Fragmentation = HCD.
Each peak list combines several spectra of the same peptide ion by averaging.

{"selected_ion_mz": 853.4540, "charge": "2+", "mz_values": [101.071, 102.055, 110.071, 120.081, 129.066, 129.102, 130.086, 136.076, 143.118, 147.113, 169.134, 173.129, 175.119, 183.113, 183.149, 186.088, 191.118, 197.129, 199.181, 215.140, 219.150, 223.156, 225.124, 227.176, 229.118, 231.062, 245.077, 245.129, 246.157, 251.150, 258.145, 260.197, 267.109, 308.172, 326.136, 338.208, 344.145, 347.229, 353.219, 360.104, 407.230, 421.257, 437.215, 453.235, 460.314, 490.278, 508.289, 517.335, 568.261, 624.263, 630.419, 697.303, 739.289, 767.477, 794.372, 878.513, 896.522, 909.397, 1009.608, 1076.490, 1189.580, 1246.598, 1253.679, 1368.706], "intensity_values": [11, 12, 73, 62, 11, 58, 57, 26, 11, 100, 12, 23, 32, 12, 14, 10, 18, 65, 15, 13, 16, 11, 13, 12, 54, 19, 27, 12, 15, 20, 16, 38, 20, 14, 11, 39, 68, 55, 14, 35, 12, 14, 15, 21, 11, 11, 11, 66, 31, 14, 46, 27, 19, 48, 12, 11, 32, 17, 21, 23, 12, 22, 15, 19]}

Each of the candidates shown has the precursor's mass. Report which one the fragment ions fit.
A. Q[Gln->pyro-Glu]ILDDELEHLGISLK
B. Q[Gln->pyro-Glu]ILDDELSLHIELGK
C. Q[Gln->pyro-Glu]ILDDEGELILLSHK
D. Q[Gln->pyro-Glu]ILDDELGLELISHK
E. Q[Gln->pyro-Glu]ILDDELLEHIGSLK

A. Matched b and y ions per candidate: 19 for A, 10 for B, 9 for C, 10 for D and 14 for E.

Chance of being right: 99%
Annotated peaks: 147.113 y1, 110.071 immonium H, 344.145 internal LDD, 517.335 y5, 197.129 a2, 129.102 y1-H2O, 130.086 y1-NH3, 347.229 y3, 229.118 internal LD, 767.477 y7, 630.419 y6, 338.208 b3, 260.197 y2, 360.104 internal DDE, 896.522 y8, 568.261 b5, 245.077 internal DE, 697.303 b6, 1076.490 b9, 1246.598 b11, 1009.608 y9, 453.235 b4, 267.109 internal EH, 251.150 internal HL, 231.062 internal DD, 1368.706 y12, 258.145 internal GIS, 199.181 internal IL-CO, 437.215 internal EHLG, 1253.679 y11, 308.172 internal HLG, 421.257 internal HLGI, 225.124 b2, 102.055 immonium E, 227.176 internal IL, 1189.580 b10, 460.314 y4, 878.513 y8-H2O, 223.156 internal HL-CO